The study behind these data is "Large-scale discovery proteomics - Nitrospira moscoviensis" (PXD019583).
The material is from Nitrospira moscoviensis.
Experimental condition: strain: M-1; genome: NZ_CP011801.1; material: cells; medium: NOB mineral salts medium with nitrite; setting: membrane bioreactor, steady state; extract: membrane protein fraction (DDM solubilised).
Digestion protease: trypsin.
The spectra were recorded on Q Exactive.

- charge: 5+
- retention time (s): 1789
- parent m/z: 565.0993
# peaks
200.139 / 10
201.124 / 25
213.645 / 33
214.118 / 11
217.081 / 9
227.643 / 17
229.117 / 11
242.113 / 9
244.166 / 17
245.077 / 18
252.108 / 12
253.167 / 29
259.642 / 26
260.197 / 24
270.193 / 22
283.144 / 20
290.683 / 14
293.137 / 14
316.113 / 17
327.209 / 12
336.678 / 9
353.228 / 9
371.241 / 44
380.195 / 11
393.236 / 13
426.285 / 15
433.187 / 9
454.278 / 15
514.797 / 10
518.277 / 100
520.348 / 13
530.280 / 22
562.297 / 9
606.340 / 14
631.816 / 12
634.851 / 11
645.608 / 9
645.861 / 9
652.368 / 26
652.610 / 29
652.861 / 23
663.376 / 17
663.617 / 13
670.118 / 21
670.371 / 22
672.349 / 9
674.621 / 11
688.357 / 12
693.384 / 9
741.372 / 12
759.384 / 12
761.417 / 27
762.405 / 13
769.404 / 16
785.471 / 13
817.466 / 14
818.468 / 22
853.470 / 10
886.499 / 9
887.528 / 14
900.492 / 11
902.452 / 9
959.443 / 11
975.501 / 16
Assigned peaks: 242.113 [int. PGS]; 253.167 [b2-17]; 259.642 [b4(2+)]; 260.197 [y2]; 270.193 [b2]; 316.113 [int. DEA]; 336.678 [b6(2+)]; 353.228 [b3-18]; 371.241 [b3]; 380.195 [b7(2+)]; 393.236 [y6(2+)]; 454.278 [b4-64]; 514.797 [y8(2+)]; 518.277 [b4]; 520.348 [y4]; 672.349 [b6]; 741.372 [b7-18]; 759.384 [b7]; 761.417 [y12(2+)]; 785.471 [y6]; 853.470 [y14(2+)]; 900.492 [y7]; 975.501 [y16(2+)]
Candidate: IRTM[Oxidation]PGSLDEALHNLEKDHQFLLK (secure)
Mods: oxidation on M4; Chemical formula: C124H201N35O38S; Monoisotopic mass: 2820.4592 Da; Precursor error: +0.3 ppm; Intensity explained: 43%; Bond coverage: 13 of 23; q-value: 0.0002; Stretches of unproven order: I1-R2, P5-G6, D9-E10, A11-L12, H13-E16, H19-Q20, F21-L22, L23-K24